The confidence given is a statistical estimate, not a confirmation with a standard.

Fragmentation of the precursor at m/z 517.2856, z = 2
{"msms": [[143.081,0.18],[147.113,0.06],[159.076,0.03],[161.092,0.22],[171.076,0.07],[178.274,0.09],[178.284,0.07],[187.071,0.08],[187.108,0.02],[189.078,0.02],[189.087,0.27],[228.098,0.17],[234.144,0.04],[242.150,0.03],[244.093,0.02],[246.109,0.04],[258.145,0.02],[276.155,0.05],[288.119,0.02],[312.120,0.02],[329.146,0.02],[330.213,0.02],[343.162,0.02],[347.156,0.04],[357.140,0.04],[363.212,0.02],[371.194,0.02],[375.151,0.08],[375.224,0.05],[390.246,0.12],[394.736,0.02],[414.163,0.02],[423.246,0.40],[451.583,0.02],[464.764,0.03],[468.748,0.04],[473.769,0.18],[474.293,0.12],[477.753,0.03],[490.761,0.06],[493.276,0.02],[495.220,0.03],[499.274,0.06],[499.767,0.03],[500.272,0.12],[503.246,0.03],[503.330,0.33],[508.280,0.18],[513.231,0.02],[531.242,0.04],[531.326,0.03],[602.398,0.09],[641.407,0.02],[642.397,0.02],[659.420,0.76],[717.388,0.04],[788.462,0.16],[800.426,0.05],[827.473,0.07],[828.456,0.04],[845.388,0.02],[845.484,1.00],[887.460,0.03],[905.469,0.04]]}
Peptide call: STGEGVIRSK [99%]
Elemental formula: C42H76N14O16; Mass error: +0.3 ppm; Matched intensity: 79%; Protein's organism: Homo sapiens; Precursor neutral mass: 1032.557 Da; Residues the ladder does not order: none
Ion assignments: 147.113 [y1], 159.076 [internal TG], 161.092 [a2], 171.076 [b2-H2O], 187.071 [internal GE], 189.087 [b2], 228.098 [b3-H2O], 234.144 [y2], 244.093 [internal GEG], 246.109 [b3], 288.119 [internal TGE], 330.213 [y6²⁺], 343.162 [internal GEGV], 347.156 [a4], 357.140 [b4-H2O], 375.151 [b4], 390.246 [y3], 394.736 [y7²⁺], 414.163 [b5-H2O], 423.246 [y8²⁺], 464.764 [y9-H2O²⁺], 473.769 [y9²⁺], 503.246 [a6], 503.330 [y4], 508.280 [parent-H2O²⁺], 513.231 [b6-H2O], 531.242 [b6], 602.398 [y5], 641.407 [y6-H2O], 642.397 [y6-NH3], 659.420 [y6], 788.462 [y7], 800.426 [b8], 827.473 [y8-H2O], 828.456 [y8-NH3], 845.484 [y8], 887.460 [b9]

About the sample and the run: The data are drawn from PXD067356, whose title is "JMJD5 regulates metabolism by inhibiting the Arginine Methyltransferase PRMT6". The study covers Homo sapiens and Mus musculus. Recorded for this sample: genotype: JMJD5 catalytically dead mutant. Enzyme: trypsin. Precursors were fragmented using HCD; instrument: Orbitrap Fusion Lumos.